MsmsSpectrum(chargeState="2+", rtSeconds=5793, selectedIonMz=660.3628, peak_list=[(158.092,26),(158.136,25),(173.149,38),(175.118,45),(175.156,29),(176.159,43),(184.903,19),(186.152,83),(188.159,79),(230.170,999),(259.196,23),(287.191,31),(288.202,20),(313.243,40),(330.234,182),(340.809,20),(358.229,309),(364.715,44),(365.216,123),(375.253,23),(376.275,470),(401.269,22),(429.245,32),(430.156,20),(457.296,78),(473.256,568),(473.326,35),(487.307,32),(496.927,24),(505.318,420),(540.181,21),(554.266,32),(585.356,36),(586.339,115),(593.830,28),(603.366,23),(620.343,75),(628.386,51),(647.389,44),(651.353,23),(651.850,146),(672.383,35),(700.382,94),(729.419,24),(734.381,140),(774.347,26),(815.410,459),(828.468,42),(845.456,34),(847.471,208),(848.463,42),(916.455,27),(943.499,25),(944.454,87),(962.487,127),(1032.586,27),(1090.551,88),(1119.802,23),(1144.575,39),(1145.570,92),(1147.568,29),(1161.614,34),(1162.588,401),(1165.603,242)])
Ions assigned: y1 (376.275), y2 (505.318), y3 (620.343), y4 (734.381), y5 (847.471), b1 (358.229), b2 (473.256), b3 (586.339), b4 (700.382), b5 (815.410), b6 (944.454), y2-H2O (487.307), a1 (330.234), a4 (672.383), a6 (916.455), precursor-H2O^2+ (651.353), precursor-NH3^2+ (651.850), tag ion (230.170)
Possible identities:
  [+229.1629]-QDLNDEK[+229.1629] [95%]
  [+229.1629]-QDINDEK[+229.1629] [5%]
Mass alone cannot separate the I and L versions.
Formula: C50[13C]8H96N12[15N]2O20
Error: -1.8 ppm
Share of listed intensity explained: 64%
Bond coverage: 6 of 6
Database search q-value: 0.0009
Precursor neutral mass: 1318.711 Da
Order taken from the database: none

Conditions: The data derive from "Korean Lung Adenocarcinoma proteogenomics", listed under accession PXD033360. organism=Homo sapiens. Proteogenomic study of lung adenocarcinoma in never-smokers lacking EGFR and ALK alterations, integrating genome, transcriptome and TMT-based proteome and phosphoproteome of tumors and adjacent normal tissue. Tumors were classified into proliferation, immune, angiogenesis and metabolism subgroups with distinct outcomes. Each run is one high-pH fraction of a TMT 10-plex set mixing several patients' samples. Conditions of this sample: material: lung tissue; clinical group: never-smoker lung adenocarcinoma without EGFR or ALK alteration; extract: tryptic peptides, high-pH reversed-phase fraction, global proteome; fraction: 14. Proteolysis: trypsin. Precursors were fragmented using HCD; instrument: Q Exactive.